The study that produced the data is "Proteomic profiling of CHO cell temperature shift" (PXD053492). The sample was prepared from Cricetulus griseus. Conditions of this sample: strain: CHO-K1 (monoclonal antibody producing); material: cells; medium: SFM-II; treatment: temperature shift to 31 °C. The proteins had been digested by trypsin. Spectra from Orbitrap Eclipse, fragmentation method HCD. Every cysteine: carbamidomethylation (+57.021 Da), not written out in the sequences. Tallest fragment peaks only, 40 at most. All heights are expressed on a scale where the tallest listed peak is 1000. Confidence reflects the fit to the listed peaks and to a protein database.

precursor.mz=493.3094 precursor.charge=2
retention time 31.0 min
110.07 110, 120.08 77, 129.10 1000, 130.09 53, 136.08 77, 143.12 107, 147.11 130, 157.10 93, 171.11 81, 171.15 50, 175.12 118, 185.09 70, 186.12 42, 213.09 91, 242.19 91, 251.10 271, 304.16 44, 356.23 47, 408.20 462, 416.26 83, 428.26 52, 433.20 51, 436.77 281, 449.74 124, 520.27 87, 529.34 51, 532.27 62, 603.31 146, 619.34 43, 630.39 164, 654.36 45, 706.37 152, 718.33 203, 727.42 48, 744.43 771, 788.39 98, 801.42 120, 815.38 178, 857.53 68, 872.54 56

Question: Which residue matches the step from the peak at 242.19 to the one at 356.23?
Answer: Spacing 114.04 -> asparagine (N), residue mass 114.04.

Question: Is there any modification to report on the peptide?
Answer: None.

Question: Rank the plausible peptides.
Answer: IKNTILQR
Confidence in the match: 0.90

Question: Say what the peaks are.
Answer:
175.12 → y_1
242.19 → b_2
356.23 → b_3
416.26 → y_3
428.26 → y_7-NH3^2
436.77 → y_7^2
529.34 → y_4
630.39 → y_5
744.43 → y_6
872.54 → y_7

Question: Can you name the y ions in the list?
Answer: y1, y3, y4, y5, y6 and y7.

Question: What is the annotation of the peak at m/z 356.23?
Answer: The identity of the m/z 356.23 peak is b_3: the first 3 residues (IKN), charge 1+.

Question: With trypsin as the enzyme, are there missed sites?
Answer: 1 missed, following K2.